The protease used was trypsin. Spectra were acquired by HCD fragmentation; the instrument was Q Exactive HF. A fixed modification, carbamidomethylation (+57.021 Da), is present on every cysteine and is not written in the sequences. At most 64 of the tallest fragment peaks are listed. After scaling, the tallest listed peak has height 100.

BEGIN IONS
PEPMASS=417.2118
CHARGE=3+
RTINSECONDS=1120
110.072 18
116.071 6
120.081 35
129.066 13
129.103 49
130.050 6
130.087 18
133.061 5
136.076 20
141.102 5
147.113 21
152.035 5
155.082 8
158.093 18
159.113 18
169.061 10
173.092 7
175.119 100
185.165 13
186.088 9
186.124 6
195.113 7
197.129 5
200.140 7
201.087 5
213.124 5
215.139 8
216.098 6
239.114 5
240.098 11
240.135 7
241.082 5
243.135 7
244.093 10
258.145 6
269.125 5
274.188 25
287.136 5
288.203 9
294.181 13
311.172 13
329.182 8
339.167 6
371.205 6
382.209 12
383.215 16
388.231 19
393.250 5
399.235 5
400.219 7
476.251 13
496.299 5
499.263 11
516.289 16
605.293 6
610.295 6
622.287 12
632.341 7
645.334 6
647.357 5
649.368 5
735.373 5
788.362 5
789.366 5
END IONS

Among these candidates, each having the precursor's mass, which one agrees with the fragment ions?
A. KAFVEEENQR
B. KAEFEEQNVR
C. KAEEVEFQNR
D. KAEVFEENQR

KAEFEEQNVR, labeled B. How many b and y ions does each candidate match? 2 for A, 9 for B, 3 for C and 3 for D.

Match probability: 99%
Identified fragments: imm F at 120.081; y1-NH3 at 158.093; y1 at 175.119; b2 at 200.140; y2 at 274.188; b3-H2O at 311.172; b3 at 329.182; y3-NH3 at 371.205; y3 at 388.231; b4 at 476.251; y4-NH3 at 499.263; y4 at 516.289; b5 at 605.293; y5 at 645.334